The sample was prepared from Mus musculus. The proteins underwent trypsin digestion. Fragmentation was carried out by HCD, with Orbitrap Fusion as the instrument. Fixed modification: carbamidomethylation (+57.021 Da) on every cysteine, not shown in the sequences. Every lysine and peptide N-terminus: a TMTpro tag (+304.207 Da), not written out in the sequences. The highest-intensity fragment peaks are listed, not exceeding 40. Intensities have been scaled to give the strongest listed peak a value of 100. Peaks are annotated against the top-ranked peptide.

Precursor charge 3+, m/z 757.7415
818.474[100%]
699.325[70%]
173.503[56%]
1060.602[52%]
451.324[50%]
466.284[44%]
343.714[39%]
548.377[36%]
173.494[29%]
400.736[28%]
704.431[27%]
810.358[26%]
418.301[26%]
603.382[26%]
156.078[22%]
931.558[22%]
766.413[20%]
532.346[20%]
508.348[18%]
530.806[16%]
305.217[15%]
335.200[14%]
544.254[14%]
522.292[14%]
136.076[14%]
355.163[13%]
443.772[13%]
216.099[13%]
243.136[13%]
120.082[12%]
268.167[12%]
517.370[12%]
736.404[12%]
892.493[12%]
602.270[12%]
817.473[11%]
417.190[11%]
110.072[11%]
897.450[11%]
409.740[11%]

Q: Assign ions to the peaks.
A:
* 156.078 = y1 +H
* 417.190 = y3 +NF
* 602.270 = y5 +GQ
* 699.325 = y6 +P
* 418.301 = b1 +L
* 532.346 = b2 +N
* 603.382 = b3 +A
* 704.431 = b4 +T
* 818.474 = b5 +N
* 931.558 = b6 +I
* 1060.602 = b7 +E
* 810.358 = y7-NH3
* 216.099 = internal-TN
* 243.136 = internal-IE
* 544.254 = internal-PGQNF
* 110.072 = H immonium
* 120.082 = F immonium
* 305.217 = intact tag

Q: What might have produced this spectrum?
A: LNATNIELATVQPGQNFH
Probability correct: 0.99

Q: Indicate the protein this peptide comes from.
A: Proteasome subunit alpha type-5 (Psma5, Q9Z2U1), residues 210 to 227.

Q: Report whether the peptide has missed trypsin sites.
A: There are none.